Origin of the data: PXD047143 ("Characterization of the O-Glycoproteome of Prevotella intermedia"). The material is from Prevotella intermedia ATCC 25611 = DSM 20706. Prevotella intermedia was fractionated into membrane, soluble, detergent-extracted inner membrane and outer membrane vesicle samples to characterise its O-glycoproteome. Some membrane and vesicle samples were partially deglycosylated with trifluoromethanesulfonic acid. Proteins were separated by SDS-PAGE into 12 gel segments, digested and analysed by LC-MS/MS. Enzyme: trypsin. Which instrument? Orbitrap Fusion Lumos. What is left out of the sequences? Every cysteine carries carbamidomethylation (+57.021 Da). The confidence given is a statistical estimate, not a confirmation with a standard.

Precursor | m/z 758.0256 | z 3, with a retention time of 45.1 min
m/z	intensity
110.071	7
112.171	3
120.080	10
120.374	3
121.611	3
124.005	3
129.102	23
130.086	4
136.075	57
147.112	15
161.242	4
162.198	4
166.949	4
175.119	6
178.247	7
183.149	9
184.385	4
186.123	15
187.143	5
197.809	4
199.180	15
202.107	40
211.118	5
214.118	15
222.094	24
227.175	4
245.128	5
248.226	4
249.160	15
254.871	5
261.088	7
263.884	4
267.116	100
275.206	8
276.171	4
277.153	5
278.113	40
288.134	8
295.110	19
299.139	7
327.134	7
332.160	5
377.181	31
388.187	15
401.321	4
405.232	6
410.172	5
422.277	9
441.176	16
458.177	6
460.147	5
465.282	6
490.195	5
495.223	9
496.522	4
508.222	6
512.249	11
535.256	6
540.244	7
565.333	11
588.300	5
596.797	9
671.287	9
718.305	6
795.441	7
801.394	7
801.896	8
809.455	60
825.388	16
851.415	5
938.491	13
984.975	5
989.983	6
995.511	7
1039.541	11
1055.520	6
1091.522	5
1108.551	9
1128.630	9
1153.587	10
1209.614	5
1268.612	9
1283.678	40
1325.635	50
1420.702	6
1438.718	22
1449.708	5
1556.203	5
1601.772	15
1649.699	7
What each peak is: 147.112: y1 +K, 275.206: y2 +K, 422.277: y3 +F, 565.333: y4 +E[+14.0157], 809.455: y6 +PF, 405.232: y6²⁺, 938.491: y7 +E, 1039.541: y8 +T, 1153.587: y9 +N, 1268.612: y10 +D, 1325.635: y11 +G, 1438.718: y12 +I, 1601.772: y13 +Y, 801.394: y13²⁺, 295.110: b2 +MY, 458.177: b3 +Y, 671.287: b5 +NV, 129.102: y1-H2O, 130.086: y1-NH3, 1420.702: y12-H2O, 267.116: a2, 186.123: internal-NV-CO, 214.118: internal-NV, 245.128: internal-PF, 249.160: internal-YI-CO, 276.171: internal-FK, 277.153: internal-YI, 278.113: internal-YN, 299.139: internal-YY-CO, 327.134: internal-YY, 377.181: internal-YNV, 388.187: internal-PFE[+14.0157], 441.176: internal-YYN, 535.256: internal-PFE[+14.0157]F, 540.244: internal-YYNV, 120.080: Imm-F, 136.075: Imm-Y, 801.896: y13²⁺ isotope
Peptide: MYYNVYIGDNTEPFE[+14.0157]FKK
Confidence: 90%
Modifications: methylation on E15
Theoretical neutral mass: 2271.0558 Da
Mass error: -0.4 ppm
Cleavages seen: 14 of 17
Neutral mass: 2271.055 Da
Residues whose order the peaks leave open: M1-Y2, N4-V5, P13-F14